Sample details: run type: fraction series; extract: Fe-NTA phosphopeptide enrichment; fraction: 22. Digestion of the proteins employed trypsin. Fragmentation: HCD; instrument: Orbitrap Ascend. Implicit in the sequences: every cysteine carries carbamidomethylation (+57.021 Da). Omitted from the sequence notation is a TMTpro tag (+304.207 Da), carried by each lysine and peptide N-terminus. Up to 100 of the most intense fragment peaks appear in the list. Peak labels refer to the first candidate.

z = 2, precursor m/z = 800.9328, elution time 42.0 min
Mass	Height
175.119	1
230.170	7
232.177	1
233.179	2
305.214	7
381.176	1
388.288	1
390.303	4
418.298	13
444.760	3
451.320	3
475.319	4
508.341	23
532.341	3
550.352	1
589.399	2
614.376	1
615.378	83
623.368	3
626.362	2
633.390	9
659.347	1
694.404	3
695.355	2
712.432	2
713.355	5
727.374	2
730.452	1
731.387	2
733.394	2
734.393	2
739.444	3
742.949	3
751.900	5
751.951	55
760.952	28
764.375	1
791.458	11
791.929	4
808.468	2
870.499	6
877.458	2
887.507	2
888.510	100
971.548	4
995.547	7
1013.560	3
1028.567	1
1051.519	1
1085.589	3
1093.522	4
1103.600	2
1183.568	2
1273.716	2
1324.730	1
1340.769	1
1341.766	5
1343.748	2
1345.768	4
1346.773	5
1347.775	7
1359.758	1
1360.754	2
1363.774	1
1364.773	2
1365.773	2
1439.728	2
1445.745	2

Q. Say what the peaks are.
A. y1 +K = 451.320, y2 +G = 508.341, y3 +D = 623.368, y4 +A = 694.404, y5 +P = 791.458, y6 +P = 888.510, y6²⁺ = 444.760, y9 +GGT[+79.9663] = 1183.568, b1 +L = 418.298, b2 +G = 475.319, b3 +G = 532.341, b4 +T[+79.9663] = 713.355, b8 = 1093.522, y6-H2O = 870.499, y7-H3PO4 = 971.548, y7-H2O = 1051.519, y8-H3PO4 = 1028.567, y9-H3PO4 = 1085.589, b4-H3PO4 = 615.378, b5-H3PO4 = 712.432, b8-H3PO4 = 995.547, a1 = 390.303, p-H3PO4²⁺ = 751.951, p-H2O²⁺ = 791.929, int(PPAD) = 381.176, tag ion = 305.214

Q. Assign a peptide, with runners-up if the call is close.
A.
1) LGGT[+79.9663]PPADGK	0.99